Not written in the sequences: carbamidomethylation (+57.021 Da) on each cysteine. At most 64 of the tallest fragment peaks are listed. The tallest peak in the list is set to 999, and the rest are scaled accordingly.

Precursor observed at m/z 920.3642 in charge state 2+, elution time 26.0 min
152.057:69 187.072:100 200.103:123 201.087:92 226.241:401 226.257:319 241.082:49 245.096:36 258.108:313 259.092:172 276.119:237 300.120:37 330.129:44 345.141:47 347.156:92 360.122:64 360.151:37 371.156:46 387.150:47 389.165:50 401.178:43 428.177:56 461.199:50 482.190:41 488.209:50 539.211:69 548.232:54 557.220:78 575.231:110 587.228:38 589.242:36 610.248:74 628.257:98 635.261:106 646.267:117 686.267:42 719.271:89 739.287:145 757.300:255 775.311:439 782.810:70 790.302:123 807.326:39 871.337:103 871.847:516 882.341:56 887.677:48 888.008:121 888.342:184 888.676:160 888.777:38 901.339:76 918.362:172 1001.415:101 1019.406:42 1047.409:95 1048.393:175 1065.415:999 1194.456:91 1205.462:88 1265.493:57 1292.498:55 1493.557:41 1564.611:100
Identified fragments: 276.119 = y2+ +QE, 347.156 = y3+ +A, 461.199 = y4+ +N, 548.232 = y5+ +S, 635.261 = y6+ +S, 1065.415 = y10+, 1194.456 = y11+ +E, 1265.493 = y12+ +A, 187.072 = b2+ +GE, 258.108 = b3+ +A, 345.141 = b4+ +S, 575.231 = b6+ +TE, 646.267 = b7+ +A, 775.311 = b8+ +E, 1019.406 = b10+ +PM(+15.99), 1205.462 = b12+ +DA, 1292.498 = b13+ +S, 1493.557 = b15+ +SN, 1564.611 = b16+ +A, 259.092 = y2-NH3+, 330.129 = y3-NH3+, 1001.415 = y10-CH4SO+, 1047.409 = y10-H2O+, 1048.393 = y10-NH3+, 428.177 = b5-H2O+, 557.220 = b6-H2O+, 628.257 = b7-H2O+, 757.300 = b8-H2O+, 200.103 = int(AQ), 201.087 = int(EA), 245.096 = int(PM(+15.99)), 360.122 = int(PM(+15.99)D), 360.151 = int(ASSN), 389.165 = int(EAST), 401.178 = int(SNAQ)
Leading candidate: GEASTEAEPM(+15.99)DASSNAQE
P(correct): 99%
Modified residues: oxidation on M10 | Calculated monoisotopic mass: 1838.7112 Da | Error: +1.4 ppm | Matched intensity: 59% | Source protein: ERBB-3 BINDING PROTEIN 1 (EBP1, Q96327) | Neutral mass: 1838.714 Da | Stretches of unproven order: G1-E2, T5-E6, P9-M10, D11-A12, Q17-E18

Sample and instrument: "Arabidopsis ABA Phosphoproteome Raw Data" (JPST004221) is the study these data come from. This sample is of Arabidopsis thaliana origin. Conditions of this sample: strain: Col-0; genotype: wild type; material: root; treatment: abscisic acid (ABA); dose: 50 µM; time: 0 min; extract: phosphopeptide enrichment (HAMMOC). Protease: trypsin. Fragment spectra were generated by HCD and measured on Q Exactive.